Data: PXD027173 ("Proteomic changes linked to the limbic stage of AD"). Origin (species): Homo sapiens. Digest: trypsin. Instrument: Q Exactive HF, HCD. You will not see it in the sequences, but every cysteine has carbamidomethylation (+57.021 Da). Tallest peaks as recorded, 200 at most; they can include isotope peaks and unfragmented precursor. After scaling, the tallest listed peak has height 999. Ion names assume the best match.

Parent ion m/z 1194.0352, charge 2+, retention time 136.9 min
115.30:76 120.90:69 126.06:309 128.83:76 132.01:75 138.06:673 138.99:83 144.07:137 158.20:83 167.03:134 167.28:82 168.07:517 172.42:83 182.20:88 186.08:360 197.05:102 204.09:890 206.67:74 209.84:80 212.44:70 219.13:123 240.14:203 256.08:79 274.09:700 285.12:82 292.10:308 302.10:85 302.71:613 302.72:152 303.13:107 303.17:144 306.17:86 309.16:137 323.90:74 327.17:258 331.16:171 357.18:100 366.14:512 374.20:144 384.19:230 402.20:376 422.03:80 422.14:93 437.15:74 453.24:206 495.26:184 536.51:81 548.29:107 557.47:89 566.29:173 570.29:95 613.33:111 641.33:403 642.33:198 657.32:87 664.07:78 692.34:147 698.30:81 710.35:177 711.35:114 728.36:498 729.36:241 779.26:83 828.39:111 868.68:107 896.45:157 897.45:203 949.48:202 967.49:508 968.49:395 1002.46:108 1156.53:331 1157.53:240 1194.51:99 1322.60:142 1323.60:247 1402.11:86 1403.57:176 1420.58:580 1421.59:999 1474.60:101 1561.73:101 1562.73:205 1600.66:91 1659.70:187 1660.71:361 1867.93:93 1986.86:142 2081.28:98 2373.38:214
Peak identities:
mz,ion
219.13,y2
306.17,y3
453.24,y4
657.32,y6
828.39,y9
1002.46,y11
1156.53,y13
1420.58,y15
1659.70,y18
331.16,b4
402.20,b5
570.29,b7
641.33,b8
728.36,b9
896.45,b11
967.49,b12
1322.60,y15-98
1561.73,y18-98
384.19,b5-18
710.35,b9-18
949.48,b12-18
303.17,a4
374.20,a5
613.33,a8
240.14,int. APA
327.17,int. PAAS
495.26,int. PAASPA
642.33,b8 M+1
711.35,b9-18 M+1
729.36,b9 M+1
968.49,b12 M+1
1157.53,y13 M+1
1421.59,y15 M+1
1660.71,y18 M+1
Interpretation: SSGVAPAASPAAPS[Phospho]PGSSGGGGFFSSL
Certainty: 0.98
Chemical formula: C100H152N27O39P
Error: +3.4 ppm
Bonds covered: 14 of 26
Measured neutral mass: 2386.056 Da
Cleavage: one end was not made by the enzyme